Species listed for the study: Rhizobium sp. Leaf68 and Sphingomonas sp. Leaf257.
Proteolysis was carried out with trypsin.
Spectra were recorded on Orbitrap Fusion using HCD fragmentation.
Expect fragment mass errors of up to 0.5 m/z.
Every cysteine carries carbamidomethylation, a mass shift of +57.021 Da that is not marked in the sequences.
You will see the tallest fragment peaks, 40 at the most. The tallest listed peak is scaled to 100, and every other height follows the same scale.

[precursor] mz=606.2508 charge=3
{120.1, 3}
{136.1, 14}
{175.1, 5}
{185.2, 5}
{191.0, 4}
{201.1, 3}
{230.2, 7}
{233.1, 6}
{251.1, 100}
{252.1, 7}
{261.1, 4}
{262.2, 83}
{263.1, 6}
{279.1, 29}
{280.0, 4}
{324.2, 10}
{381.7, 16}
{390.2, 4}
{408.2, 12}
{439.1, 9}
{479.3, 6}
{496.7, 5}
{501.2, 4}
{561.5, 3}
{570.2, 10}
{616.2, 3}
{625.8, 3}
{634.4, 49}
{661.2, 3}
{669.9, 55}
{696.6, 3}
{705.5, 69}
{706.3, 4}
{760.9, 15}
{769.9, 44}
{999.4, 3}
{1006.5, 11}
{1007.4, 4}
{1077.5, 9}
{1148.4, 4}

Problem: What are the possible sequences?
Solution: DYEAAGAFDDDRNDSR
Chance of being right: 99%
Other contenders: none found

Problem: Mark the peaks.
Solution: 120.1 is imm F; 136.1 is imm Y; 175.1 is y1; 251.1 is a2; 261.1 is b2-H2O; 262.2 is y2; 279.1 is b2; 324.2 is y5 2+; 381.7 is y6 2+; 390.2 is b3-H2O; 408.2 is b3; 439.1 is y7 2+; 479.3 is b4; 496.7 is y8 2+; 570.2 is y9 2+; 634.4 is y11 2+; 669.9 is y12 2+; 705.5 is y13 2+; 760.9 is y14-H2O 2+; 769.9 is y14 2+